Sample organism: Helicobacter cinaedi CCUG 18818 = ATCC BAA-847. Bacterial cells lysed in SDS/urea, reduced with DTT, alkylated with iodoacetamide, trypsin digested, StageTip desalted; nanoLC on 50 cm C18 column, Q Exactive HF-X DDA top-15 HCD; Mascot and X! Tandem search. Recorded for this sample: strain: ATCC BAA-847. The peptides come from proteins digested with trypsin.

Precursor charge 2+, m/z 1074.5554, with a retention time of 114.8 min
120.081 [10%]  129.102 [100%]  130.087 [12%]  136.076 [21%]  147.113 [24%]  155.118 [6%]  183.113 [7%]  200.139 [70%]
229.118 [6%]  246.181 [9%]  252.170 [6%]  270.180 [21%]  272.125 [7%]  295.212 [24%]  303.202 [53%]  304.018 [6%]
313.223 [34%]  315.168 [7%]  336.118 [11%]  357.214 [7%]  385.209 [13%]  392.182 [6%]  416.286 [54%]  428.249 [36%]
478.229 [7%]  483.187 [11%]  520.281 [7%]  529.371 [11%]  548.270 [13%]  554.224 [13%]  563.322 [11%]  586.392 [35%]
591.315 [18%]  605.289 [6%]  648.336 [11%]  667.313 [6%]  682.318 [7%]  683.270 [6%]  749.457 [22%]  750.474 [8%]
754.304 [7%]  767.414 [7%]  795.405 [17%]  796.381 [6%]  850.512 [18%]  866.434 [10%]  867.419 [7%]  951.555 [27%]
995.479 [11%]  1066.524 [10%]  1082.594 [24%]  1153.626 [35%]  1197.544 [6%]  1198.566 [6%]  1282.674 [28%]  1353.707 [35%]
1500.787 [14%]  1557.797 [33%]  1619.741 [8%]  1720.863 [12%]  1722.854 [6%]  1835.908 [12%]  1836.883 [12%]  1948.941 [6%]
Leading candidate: AKIDYGFAEAMTTYGIIGVK
Assignment confidence: secure, 99%
Formula: C99H154N22O29S | Calculated mass: 2147.0973 Da | Matched intensity: 85% | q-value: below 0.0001 | Protein match: Small ribosomal subunit protein uS3 (rpsC, A0AAI8MLI8) | Position in protein: 180-199 | Protein's organism: Helicobacter cinaedi | Residues the ladder does not order: A1-K2
Assignments:
120.081 [10%][immonium F]  129.102 [100%][y1-H2O]  130.087 [12%][y1-NH3]  136.076 [21%][immonium Y]  147.113 [24%][y1]  155.118 [6%][unassigned]  183.113 [7%][b2-NH3]  200.139 [70%][b2]
229.118 [6%][int(ID)]  246.181 [9%][y2]  252.170 [6%][unassigned]  270.180 [21%][int(IGV)]  272.125 [7%][int(AEA)]  295.212 [24%][b3-H2O]  303.202 [53%][y3]  304.018 [6%][unassigned]
313.223 [34%][b3]  315.168 [7%][unassigned]  336.118 [11%][int(DYG)]  357.214 [7%][int(KID)]  385.209 [13%][unassigned]  392.182 [6%][int(IDY)]  416.286 [54%][y4]  428.249 [36%][b4]
478.229 [7%][unassigned]  483.187 [11%][int(DYGF)]  520.281 [7%][unassigned]  529.371 [11%][y5]  548.270 [13%][unassigned]  554.224 [13%][unassigned]  563.322 [11%][a5]  586.392 [35%][y6]
591.315 [18%][b5]  605.289 [6%][unassigned]  648.336 [11%][b6]  667.313 [6%][unassigned]  682.318 [7%][unassigned]  683.270 [6%][unassigned]  749.457 [22%][y7]  750.474 [8%][unassigned]
754.304 [7%][unassigned]  767.414 [7%][unassigned]  795.405 [17%][b7]  796.381 [6%][unassigned]  850.512 [18%][y8]  866.434 [10%][b8]  867.419 [7%][unassigned]  951.555 [27%][y9]
995.479 [11%][b9]  1066.524 [10%][b10]  1082.594 [24%][y10]  1153.626 [35%][y11]  1197.544 [6%][b11]  1198.566 [6%][unassigned]  1282.674 [28%][y12]  1353.707 [35%][y13]
1500.787 [14%][y14]  1557.797 [33%][y15]  1619.741 [8%][b15]  1720.863 [12%][y16]  1722.854 [6%][unassigned]  1835.908 [12%][y17]  1836.883 [12%][unassigned]  1948.941 [6%][unassigned]